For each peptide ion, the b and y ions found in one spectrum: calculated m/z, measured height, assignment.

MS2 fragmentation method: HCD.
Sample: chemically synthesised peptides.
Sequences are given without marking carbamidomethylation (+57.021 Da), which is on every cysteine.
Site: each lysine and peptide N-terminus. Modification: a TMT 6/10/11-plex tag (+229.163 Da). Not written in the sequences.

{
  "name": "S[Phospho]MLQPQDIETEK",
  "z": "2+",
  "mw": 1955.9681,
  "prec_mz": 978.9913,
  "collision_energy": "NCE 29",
  "data": [[376.276, 400, "y1+"], [397.169, 200, "b1+"], [505.318, 120, "y2+"], [528.209, 30, "b2+"], [594.819, 40, "y8++"], [606.366, 230, "y3+"], [641.293, 250, "b3+"], [735.409, 190, "y4+"], [769.352, 679, "b4+"], [848.493, 320, "y5+"], [963.520, 120, "y6+"], [994.463, 40, "b6+"], [1091.578, 30, "y7+"], [1109.490, 70, "b7+"], [1188.631, 999, "y8+"], [1222.574, 30, "b8+"], [1316.690, 80, "y9+"], [1429.774, 80, "y10+"], [1560.814, 60, "y11+"]]
}

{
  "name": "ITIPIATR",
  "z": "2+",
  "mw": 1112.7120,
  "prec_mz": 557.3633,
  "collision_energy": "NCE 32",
  "data": [[175.119, 729, "y1+"], [276.167, 50, "y2+"], [343.254, 589, "b1+"], [347.204, 40, "y3+"], [444.302, 390, "b2+"], [460.288, 20, "y4+"], [654.439, 50, "b4+"], [670.425, 200, "y6+"], [767.523, 490, "b5+"], [771.472, 999, "y7+"], [838.560, 420, "b6+"], [939.608, 250, "b7+"]]
}

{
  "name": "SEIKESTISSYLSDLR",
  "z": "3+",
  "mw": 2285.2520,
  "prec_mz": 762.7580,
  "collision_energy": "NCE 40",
  "data": [[175.119, 260, "y1+"], [288.203, 999, "y2+"], [317.202, 50, "b1+"], [446.245, 150, "b2+"], [458.797, 50, "b4++"], [490.262, 20, "y4+"], [523.318, 80, "b5++"], [559.329, 60, "b3+"], [566.834, 90, "b6++"], [617.358, 150, "b7++"], [673.900, 80, "b8++"], [717.416, 110, "b9++"], [760.932, 110, "b10++"], [766.409, 20, "y6+"], [842.464, 40, "b11++"], [853.441, 30, "y7+"], [864.472, 30, "y13++"], [899.006, 30, "b12++"], [916.587, 20, "b4+"], [921.015, 20, "y14++"], [940.473, 80, "y8+"], [985.536, 20, "y15++"], [1000.035, 60, "b14++"], [1045.629, 10, "b5+"], [1053.557, 40, "y9+"], [1056.578, 40, "b15++"], [1132.661, 20, "b6+"], [1154.605, 30, "y10+"], [1233.709, 10, "b7+"], [1241.637, 60, "y11+"], [1370.680, 40, "y12+"]]
}

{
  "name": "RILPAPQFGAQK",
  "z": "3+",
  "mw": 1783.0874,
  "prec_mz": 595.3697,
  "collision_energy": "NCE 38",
  "data": [[193.639, 50, "b1++"], [252.671, 20, "y2++"], [288.189, 20, "y3++"], [306.723, 150, "b3++"], [355.250, 190, "b4++"], [376.276, 509, "y1+"], [386.271, 100, "b1+"], [390.234, 30, "y5++"], [390.768, 360, "b5++"], [439.295, 440, "b6++"], [454.264, 20, "y6++"], [499.355, 40, "b2+"], [502.790, 160, "y7++"], [503.324, 989, "b7++"], [504.334, 559, "y2+"], [575.371, 320, "y3+"], [576.858, 180, "b8++"], [605.369, 380, "b9++"], [612.439, 180, "b3+"], [632.393, 999, "y4+"], [640.887, 100, "b10++"], [704.917, 40, "b11++"], [709.492, 50, "b4+"], [779.461, 729, "y5+"], [780.529, 509, "b5+"], [907.520, 80, "y6+"], [1004.573, 100, "y7+"], [1005.641, 180, "b7+"], [1075.610, 20, "y8+"], [1172.662, 30, "y9+"], [1209.731, 20, "b9+"]]
}

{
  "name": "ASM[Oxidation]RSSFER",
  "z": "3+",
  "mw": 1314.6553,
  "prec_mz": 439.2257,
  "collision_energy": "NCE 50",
  "data": [[175.119, 999, "y1+"], [226.119, 100, "y3++"], [301.207, 410, "b1+"], [304.162, 110, "y2+"], [388.239, 380, "b2+"], [391.201, 30, "y6++"], [451.230, 160, "y3+"], [535.275, 30, "b3+"], [538.262, 250, "y4+"], [625.294, 290, "y5+"]]
}

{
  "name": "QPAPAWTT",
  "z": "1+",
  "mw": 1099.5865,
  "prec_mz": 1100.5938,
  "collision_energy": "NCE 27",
  "data": [[358.229, 759, "b1+"], [407.193, 30, "y3+"], [455.282, 100, "b2+"], [526.319, 999, "b3+"], [575.282, 430, "y5+"], [623.371, 30, "b4+"], [646.320, 30, "y6+"], [694.409, 330, "b5+"], [743.372, 869, "y7+"], [880.488, 380, "b6+"], [981.536, 330, "b7+"]]
}

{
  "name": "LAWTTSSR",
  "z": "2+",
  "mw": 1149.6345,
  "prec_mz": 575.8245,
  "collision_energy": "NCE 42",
  "data": [[175.119, 809, "y1+"], [262.151, 140, "y2+"], [343.254, 799, "b1+"], [349.183, 140, "y3+"], [414.291, 999, "b2+"], [450.231, 130, "y4+"], [551.278, 170, "y5+"], [600.371, 490, "b3+"], [701.418, 270, "b4+"], [737.358, 190, "y6+"], [802.466, 80, "b5+"], [808.395, 350, "y7+"], [889.498, 40, "b6+"]]
}

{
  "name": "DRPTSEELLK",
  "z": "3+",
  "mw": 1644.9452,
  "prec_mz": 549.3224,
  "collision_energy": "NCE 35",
  "data": [[245.184, 30, "y2++"], [251.153, 250, "b2++"], [345.197, 190, "b1+"], [350.203, 50, "b4++"], [376.276, 959, "y1+"], [393.719, 80, "b5++"], [458.240, 400, "b6++"], [489.360, 999, "y2+"], [501.298, 90, "b2+"], [522.762, 899, "b7++"], [579.304, 400, "b8++"], [602.444, 470, "y3+"], [635.846, 280, "b9++"], [651.385, 230, "y9++"], [731.486, 300, "y4+"], [860.529, 70, "y5+"], [915.473, 50, "b6+"], [947.561, 90, "y6+"], [1044.516, 120, "b7+"], [1145.661, 70, "y8+"], [1157.600, 70, "b8+"], [1270.684, 50, "b9+"]]
}

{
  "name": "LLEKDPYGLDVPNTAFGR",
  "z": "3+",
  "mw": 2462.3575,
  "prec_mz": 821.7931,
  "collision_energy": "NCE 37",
  "data": [[175.119, 50, "y1+"], [232.140, 20, "y2+"], [343.254, 110, "b1+"], [379.209, 20, "y3+"], [381.698, 10, "y7++"], [450.246, 20, "y4+"], [456.338, 50, "b2+"], [471.823, 40, "b4++"], [529.337, 999, "b5++"], [551.294, 20, "y5+"], [577.863, 20, "b6++"], [585.381, 50, "b3+"], [659.395, 30, "b7++"], [665.337, 10, "y6+"], [687.905, 50, "b8++"], [744.447, 10, "b9++"], [762.389, 120, "y7+"], [801.961, 200, "b10++"], [851.495, 50, "b11++"], [861.458, 160, "y8+"], [976.485, 20, "y9+"], [1057.666, 20, "b5+"], [1061.062, 20, "y17++"], [1146.590, 30, "y11+"], [1406.706, 100, "y13+"]]
}

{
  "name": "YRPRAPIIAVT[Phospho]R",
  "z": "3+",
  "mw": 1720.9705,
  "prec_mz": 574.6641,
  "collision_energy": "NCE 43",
  "data": [[175.119, 190, "y1+"], [275.171, 10, "b2++"], [393.234, 120, "b1+"], [401.748, 90, "b4++"], [437.266, 30, "b5++"], [485.793, 10, "b6++"], [542.335, 999, "b7++"], [549.335, 20, "b2+"], [598.877, 70, "b8++"], [634.395, 100, "b9++"], [646.387, 20, "b3+"], [683.930, 20, "b10++"]]
}

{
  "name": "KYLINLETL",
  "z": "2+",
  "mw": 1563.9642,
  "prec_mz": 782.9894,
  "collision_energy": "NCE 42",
  "data": [[132.102, 70, "y1+"], [233.150, 100, "y2+"], [488.833, 420, "b4++"], [545.855, 999, "b5++"], [587.428, 150, "b1+"], [602.397, 120, "b6++"], [666.918, 70, "b7++"], [750.491, 110, "b2+"], [863.576, 110, "b3+"], [976.660, 40, "b4+"], [1090.703, 90, "b5+"], [1203.786, 10, "b6+"]]
}

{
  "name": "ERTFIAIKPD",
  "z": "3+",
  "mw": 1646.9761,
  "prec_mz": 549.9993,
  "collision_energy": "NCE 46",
  "data": [[231.098, 999, "y2+"], [258.161, 180, "b2++"], [308.684, 110, "b3++"], [359.213, 150, "b1+"], [382.219, 220, "b4++"], [438.761, 210, "b5++"], [474.279, 330, "b6++"], [515.314, 70, "b2+"], [516.818, 50, "y7++"], [530.821, 90, "b7++"], [588.355, 150, "y3+"], [616.362, 40, "b3+"], [701.440, 70, "y4+"], [763.430, 80, "b4+"], [772.477, 80, "y5+"], [876.514, 120, "b5+"], [947.551, 220, "b6+"], [1032.629, 180, "y7+"], [1060.635, 100, "b7+"]]
}

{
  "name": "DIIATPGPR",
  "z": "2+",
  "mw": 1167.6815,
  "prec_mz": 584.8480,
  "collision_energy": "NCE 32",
  "data": [[175.119, 170, "y1+"], [272.172, 79, "y2+"], [329.193, 34, "y3+"], [345.197, 965, "b1+"], [426.246, 420, "y4+"], [458.281, 568, "b2+"], [527.294, 136, "y5+"], [571.365, 601, "b3+"], [598.331, 397, "y6+"], [642.402, 749, "b4+"], [711.415, 397, "y7+"], [743.450, 999, "b5+"], [824.499, 624, "y8+"], [897.524, 238, "b7+"], [994.577, 45, "b8+"]]
}

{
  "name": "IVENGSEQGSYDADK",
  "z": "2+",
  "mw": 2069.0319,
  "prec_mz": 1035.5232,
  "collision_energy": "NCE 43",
  "data": [[343.254, 999, "b1+"], [376.276, 899, "y1+"], [442.323, 410, "b2+"], [491.303, 120, "y2+"], [562.340, 370, "y3+"], [571.365, 310, "b3+"], [677.367, 90, "y4+"], [685.408, 130, "b4+"], [742.430, 90, "b5+"], [829.462, 80, "b6+"], [840.430, 80, "y5+"], [927.462, 40, "y6+"], [958.504, 90, "b7+"], [984.484, 90, "y7+"], [1086.563, 40, "b8+"], [1143.584, 20, "b9+"], [1230.616, 10, "b10+"]]
}